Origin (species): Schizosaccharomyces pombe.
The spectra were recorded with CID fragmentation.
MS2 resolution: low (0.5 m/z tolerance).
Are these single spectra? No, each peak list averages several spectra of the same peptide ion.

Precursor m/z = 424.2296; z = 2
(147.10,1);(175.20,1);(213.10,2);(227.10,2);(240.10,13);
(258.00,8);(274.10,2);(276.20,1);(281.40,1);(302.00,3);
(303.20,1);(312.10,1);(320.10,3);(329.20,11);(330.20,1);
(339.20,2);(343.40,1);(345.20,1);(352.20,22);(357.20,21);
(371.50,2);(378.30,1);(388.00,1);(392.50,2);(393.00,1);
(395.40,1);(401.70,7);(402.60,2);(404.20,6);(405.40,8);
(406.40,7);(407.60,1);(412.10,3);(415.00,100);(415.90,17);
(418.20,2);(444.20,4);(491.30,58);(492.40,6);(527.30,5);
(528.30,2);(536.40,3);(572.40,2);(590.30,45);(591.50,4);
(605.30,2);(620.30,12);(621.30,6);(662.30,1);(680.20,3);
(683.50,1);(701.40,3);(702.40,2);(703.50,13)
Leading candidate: GSLVSQEK
Conf.: 99%
Calculated monoisotopic mass: 846.4447 Da
Cleavages seen: 5 of 7
Protein's organism: Schizosaccharomyces pombe
Fragment matches: 415.00 precursor-H2O 2+, 491.30 y4, 590.30 y5, 352.20 y6 2+, 357.20 b4, 240.10 b3-H2O, 703.50 y6, 329.20 a4, 404.20 y3, 492.40 y4 isotope, 444.20 b5, 701.40 b7